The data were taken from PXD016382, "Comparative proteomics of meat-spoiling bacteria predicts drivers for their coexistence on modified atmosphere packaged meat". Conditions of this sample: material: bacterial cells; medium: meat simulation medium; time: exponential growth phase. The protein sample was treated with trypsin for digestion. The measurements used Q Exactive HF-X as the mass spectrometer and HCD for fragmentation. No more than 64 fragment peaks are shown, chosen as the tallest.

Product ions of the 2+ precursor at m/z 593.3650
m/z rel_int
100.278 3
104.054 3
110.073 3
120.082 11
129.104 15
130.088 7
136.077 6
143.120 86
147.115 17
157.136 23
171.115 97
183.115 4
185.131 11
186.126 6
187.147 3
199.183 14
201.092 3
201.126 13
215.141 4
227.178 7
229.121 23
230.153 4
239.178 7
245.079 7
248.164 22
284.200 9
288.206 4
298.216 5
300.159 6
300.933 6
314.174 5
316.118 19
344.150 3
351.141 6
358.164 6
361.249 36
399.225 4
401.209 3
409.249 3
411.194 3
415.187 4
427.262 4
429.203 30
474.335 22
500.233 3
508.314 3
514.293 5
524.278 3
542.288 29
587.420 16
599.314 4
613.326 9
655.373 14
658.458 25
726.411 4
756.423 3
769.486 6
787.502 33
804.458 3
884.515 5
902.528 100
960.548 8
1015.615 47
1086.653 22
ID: VAIDEALILTK
Conf.: 99%
Molecular formula: C54H96N12O17; Theoretical neutral mass: 1184.7016 Da; Error: +11.6 ppm; Share of listed intensity explained: 83%; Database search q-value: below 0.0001; Neutral mass: 1184.715 Da
Explained peaks: {"y1-18": 129.104, "y1-17": 130.088, "a2": 143.120, "y1": 147.115, "int. AI-28": 157.136, "b2": 171.115, "int. AI": 185.131, "int. LT-28": 187.147, "int. LI-28": 199.183, "int. EA": 201.092, "int. ID-28": 201.126, "int. LT": 215.141, "int. LI": 227.178, "int. ID": 229.121, "y2-18": 230.153, "int. DE": 245.079, "y2": 248.164, "b3": 284.200, "int. ALI": 298.216, "int. AID": 300.159, "int. EAL": 314.174, "int. DEA": 316.118, "int. IDE": 358.164, "y3": 361.249, "b4": 399.225, "int. EALI": 427.262, "int. AIDE": 429.203, "y4": 474.335, "y9^2+": 508.314, "y5": 587.420, "b6": 599.314, "y6": 658.458, "y7-18": 769.486, "y7": 787.502, "y8-18": 884.515, "y8": 902.528, "y9": 1015.615, "y10": 1086.653}